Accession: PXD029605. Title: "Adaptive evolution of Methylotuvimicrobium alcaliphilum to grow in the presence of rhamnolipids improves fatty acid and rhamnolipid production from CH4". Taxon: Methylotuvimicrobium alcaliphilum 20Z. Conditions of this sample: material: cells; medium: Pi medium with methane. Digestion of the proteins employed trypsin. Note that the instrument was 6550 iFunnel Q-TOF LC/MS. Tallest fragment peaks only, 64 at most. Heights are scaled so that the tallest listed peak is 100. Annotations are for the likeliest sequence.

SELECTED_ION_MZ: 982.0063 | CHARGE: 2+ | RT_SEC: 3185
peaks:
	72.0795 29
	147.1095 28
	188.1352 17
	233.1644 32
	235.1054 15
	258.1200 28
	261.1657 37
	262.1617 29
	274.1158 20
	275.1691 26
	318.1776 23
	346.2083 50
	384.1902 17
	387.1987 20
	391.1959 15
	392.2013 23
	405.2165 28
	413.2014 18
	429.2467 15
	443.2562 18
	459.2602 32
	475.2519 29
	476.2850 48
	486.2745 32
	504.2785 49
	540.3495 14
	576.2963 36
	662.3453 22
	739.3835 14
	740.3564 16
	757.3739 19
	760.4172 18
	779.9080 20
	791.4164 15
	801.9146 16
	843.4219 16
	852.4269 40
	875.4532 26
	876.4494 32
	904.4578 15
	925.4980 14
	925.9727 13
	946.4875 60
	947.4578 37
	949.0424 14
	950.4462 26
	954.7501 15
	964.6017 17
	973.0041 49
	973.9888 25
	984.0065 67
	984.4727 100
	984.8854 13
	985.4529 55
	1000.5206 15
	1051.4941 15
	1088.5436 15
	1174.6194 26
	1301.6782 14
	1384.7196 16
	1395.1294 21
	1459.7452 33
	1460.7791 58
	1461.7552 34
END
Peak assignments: 275.1691 y3 +GAK | 346.2083 y4 +A | 475.2519 y5 +E | 576.2963 y6 +T | 760.4172 y8 +AL | 875.4532 y9 +D | 946.4875 y10 +A | 1301.6782 y13 +QNI | 1459.7452 y15 +GT | 779.9080 y16 2+ +V | 318.1776 b3 +LFG | 405.2165 b4 +S | 504.2785 b5 +V | 662.3453 b7 +GT | 904.4578 b9 +QN | 1384.7196 y14-H2O | 843.4219 y18-NH3 2+ | 387.1987 b4-H2O | 486.2745 b5-H2O | 1000.5206 b10-NH3 | 233.1644 a2 | 476.2850 a5 | 973.0041 precursor-H2O 2+ | 391.1959 internal FGSV | 72.0795 imm. V
Suggested sequence: LFGSVGTQNIADALTEAGAK (99%)
Mods: none; Formula: C85H139N23O30; Calculated monoisotopic mass: 1962.0058 Da; Matched intensity: 41%; Cleavages seen: 12 of 19; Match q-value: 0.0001; Measured neutral mass: 1961.998 Da